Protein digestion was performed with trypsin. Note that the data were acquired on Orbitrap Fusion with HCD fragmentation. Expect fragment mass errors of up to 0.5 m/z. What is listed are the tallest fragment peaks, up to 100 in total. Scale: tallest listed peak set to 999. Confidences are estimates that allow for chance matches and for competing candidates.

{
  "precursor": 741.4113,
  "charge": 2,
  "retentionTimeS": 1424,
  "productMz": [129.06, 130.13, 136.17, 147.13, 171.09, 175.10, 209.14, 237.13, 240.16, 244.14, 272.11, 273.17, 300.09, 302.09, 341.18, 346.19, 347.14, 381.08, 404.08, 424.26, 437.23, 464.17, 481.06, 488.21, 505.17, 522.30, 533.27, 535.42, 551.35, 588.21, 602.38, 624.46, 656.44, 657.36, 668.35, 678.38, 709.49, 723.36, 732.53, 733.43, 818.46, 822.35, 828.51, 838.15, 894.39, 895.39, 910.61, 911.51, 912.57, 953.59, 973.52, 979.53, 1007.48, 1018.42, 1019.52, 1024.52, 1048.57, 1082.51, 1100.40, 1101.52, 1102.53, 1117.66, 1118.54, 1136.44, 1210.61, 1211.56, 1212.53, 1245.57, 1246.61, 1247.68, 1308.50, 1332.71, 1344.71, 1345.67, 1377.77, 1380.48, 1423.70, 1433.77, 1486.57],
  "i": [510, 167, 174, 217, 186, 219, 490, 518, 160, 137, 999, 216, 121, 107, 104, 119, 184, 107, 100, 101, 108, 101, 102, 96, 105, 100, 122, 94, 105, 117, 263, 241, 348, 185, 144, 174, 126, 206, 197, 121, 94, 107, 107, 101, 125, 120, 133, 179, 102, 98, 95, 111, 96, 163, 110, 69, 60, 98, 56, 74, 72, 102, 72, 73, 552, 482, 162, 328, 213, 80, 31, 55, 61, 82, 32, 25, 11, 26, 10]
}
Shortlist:
  HVQVAEMVIEKAK: very strong
Mods: none; Molecular formula: C65H112N18O19S; Share of listed intensity explained: 30%; Bond coverage: 10 of 12; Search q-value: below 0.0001; Order taken from the database: M7-V8, K11-A12
Annotated peaks:
129.06 y1-H2O
147.13 y1
209.14 a2
237.13 b2
346.19 y3
347.14 b3-H2O
464.17 b4
535.42 b5
588.21 y5
732.53 prec-H2O++
818.46 y7
894.39 b8
1007.48 b9
1018.42 y9
1019.52 y9 13C
1100.40 y10-NH3
1117.66 y10
1136.44 b10
1245.57 y11
1344.71 y12